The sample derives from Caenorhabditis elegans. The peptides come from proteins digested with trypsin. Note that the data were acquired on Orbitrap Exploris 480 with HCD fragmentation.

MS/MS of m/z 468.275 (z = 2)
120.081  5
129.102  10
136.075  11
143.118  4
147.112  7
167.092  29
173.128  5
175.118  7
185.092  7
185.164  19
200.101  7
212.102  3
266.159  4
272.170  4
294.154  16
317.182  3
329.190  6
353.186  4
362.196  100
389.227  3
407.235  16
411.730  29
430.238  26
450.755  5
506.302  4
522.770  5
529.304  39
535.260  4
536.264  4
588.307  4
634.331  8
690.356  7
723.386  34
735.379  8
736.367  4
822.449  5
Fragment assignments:
y1: 175.118
y2: 272.170
y3: 329.190
y4: 430.238
y5: 529.304
y6: 723.386
y6(2+): 362.196
y7: 822.449
y7(2+): 411.730
b3: 407.235
b4: 506.302
b3-H2O: 389.227
a2: 185.164
VH[Carbamidomethyl]-CO internal: 266.159
VH[Carbamidomethyl] internal: 294.154
Peptide call: IVH[Carbamidomethyl]VTGPR (confidence 90%)
Elemental formula: C41H70N14O11 | Intensity explained: 69% | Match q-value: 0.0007 | Taxon: Caenorhabditis elegans